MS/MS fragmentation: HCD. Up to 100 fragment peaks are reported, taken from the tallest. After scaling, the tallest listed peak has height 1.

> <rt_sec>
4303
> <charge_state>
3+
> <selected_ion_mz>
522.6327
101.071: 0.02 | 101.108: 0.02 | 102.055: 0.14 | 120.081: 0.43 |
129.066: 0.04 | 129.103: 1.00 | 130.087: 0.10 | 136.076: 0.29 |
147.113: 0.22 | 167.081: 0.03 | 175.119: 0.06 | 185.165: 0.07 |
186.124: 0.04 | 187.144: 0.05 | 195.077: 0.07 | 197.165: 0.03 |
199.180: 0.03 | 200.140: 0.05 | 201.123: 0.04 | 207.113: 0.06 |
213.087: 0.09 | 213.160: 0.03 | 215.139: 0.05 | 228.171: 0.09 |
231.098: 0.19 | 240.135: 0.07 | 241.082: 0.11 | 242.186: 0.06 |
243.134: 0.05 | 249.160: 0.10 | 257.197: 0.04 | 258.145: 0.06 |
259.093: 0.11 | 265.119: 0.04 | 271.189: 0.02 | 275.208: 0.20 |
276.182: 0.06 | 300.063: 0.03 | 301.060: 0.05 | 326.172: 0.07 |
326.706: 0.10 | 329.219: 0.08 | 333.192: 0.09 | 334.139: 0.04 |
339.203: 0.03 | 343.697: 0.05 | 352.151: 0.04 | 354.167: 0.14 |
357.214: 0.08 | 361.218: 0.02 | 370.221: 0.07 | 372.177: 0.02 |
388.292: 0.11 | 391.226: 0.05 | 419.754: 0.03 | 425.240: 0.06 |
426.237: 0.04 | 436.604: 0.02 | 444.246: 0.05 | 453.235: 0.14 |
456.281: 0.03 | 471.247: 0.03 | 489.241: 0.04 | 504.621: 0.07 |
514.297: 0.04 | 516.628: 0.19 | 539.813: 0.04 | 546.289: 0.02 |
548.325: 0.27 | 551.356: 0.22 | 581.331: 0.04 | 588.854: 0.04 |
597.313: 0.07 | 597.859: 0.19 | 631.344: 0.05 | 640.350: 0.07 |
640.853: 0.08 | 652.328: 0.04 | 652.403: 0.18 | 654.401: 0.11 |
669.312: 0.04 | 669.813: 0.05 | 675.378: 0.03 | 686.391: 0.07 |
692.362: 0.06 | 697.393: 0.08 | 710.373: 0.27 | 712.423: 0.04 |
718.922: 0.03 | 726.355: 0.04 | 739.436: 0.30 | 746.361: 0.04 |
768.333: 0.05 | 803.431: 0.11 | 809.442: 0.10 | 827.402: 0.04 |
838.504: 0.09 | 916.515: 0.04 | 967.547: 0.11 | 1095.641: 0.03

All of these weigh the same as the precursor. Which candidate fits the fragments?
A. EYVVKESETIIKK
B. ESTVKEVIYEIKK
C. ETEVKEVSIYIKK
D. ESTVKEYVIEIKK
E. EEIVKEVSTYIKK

Option E.

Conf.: 99%
Marked peaks: 101.108 [imm. K], 102.055 [a1], 129.103 [y1-18], 130.087 [y1-17], 136.076 [imm. Y], 147.113 [y1], 185.165 [int. IV-28], 213.160 [int. IV], 215.139 [int. EI-28], 228.171 [int. VK], 231.098 [a2], 240.135 [int. KE-18], 241.082 [b2-18], 242.186 [int. IK], 243.134 [int. EI], 257.197 [y2-18], 258.145 [int. KE], 259.093 [b2], 265.119 [int. TY], 275.208 [y2], 276.182 [y4^2], 326.706 [y5^2], 334.139 [int. STY-18], 339.203 [int. VKE-18], 352.151 [int. STY], 354.167 [b3-18], 357.214 [int. VKE], 361.218 [y6-18^2], 370.221 [y6^2], 372.177 [b3], 388.292 [y3], 419.754 [y7^2], 436.604 [y11^3], 444.246 [int. KEVS], 453.235 [b4-18], 456.281 [int. VKEV], 471.247 [b4], 516.628 [parent-18^3], 539.813 [y9-17^2], 548.325 [y9^2], 551.356 [y4], 581.331 [b5-18], 588.854 [y10-18^2], 597.859 [y10^2], 652.403 [y5], 654.401 [y11^2], 710.373 [b6-18], 718.922 [y12^2], 739.436 [y6], 809.442 [b7-18], 838.504 [y7], 967.547 [y8], 1095.641 [y9]